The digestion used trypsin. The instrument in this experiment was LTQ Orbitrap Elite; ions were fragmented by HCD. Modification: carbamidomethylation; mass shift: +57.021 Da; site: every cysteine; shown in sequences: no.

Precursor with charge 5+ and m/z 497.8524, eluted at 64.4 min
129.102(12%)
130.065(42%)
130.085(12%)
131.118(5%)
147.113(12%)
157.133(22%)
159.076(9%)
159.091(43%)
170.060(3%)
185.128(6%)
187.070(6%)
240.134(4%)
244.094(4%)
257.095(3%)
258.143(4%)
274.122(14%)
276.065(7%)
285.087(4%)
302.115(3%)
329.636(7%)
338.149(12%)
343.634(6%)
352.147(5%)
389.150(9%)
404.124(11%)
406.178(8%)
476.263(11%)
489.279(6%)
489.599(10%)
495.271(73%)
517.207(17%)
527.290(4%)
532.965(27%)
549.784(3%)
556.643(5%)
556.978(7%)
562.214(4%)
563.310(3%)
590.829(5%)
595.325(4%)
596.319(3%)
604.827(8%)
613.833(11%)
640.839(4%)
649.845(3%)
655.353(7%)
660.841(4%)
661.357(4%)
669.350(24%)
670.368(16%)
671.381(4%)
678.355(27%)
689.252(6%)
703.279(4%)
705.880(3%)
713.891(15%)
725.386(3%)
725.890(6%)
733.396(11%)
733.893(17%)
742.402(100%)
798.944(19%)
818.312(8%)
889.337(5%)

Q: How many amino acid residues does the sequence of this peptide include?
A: Number of residues: 21.

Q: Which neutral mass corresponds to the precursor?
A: The expression (m/z − 1.00728) × 5 evaluates to 2484.226 Da.

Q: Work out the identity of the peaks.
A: 129.102 = y1-H2O, 130.085 = y1-NH3, 147.113 = y1, 157.133 = internal AL-CO, 159.076 = internal DA-CO, 159.091 = Imm-W, 185.128 = internal AL, 187.070 = internal DA, 244.094 = internal DQ, 258.143 = y2-H2O, 274.122 = b2, 276.065 = internal CD, 302.115 = internal WD, 389.150 = b3, 404.124 = internal CDQ, 476.263 = y12^3+, 495.271 = y13^3+, 517.207 = b4, 532.965 = y14^3+, 556.643 = y15^3+, 556.978 = y15^3+ M+1, 563.310 = y9^2+, 604.827 = y10-H2O^2+, 613.833 = y10^2+, 713.891 = y12^2+, 733.396 = y13-H2O^2+, 733.893 = y13-NH3^2+, 742.402 = y13^2+, 798.944 = y14^2+, 818.312 = b6

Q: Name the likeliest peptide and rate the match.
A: ICDQWDALGSLTHSRREALEK
Assignment confidence: 0.99

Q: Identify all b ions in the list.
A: b2, b3, b4 and b6.